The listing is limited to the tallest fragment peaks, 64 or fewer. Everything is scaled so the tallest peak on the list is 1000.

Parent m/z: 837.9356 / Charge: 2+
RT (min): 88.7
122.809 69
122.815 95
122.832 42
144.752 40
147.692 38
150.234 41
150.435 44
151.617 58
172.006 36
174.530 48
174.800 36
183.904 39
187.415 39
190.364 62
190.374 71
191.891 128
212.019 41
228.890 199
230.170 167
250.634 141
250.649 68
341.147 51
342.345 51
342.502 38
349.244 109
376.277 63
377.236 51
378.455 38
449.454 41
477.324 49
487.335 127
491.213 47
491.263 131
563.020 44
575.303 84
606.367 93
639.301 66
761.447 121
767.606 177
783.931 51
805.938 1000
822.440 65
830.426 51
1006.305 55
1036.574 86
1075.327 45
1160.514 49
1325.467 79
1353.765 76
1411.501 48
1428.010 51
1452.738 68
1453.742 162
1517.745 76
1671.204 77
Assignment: [+229.1629]-FM[+15.9949]DTLTDETK[+229.1629] (probable)
Modifications: a TMT 6/10/11-plex tag on the N-terminus, oxidation on M2 and a TMT 6/10/11-plex tag on K10; Monoisotopic mass: 1673.8588 Da; Mass error: -1.3 ppm; Share of listed intensity explained: 37%; Cleavages seen: 6 of 9; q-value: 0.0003
Peak labels: [(230.170, "cleaved tag"), (349.244, "a1"), (376.277, "y1"), (377.236, "b1"), (477.324, "y2"), (575.303, "b3-CH4SO"), (606.367, "y3"), (639.301, "b3"), (805.938, "prec-CH4SO(2+)"), (822.440, "y5"), (1036.574, "y7")]

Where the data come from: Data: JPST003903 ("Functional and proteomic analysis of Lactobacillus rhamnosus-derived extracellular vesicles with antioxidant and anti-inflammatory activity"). The analysed material came from Lacticaseibacillus rhamnosus. The sample: strain: BS-Pro-8 (KCTC 15876BP); material: bacterial vesicles (extracellular vesicles and cell-derived vesicles, pooled); method: TMT 6-plex, nano-LC C18, Orbitrap Exploris 480; tmt channels: extracellular vesicles and cell-derived vesicles. Peptides were generated by digestion with trypsin. Precursor fragmentation: HCD.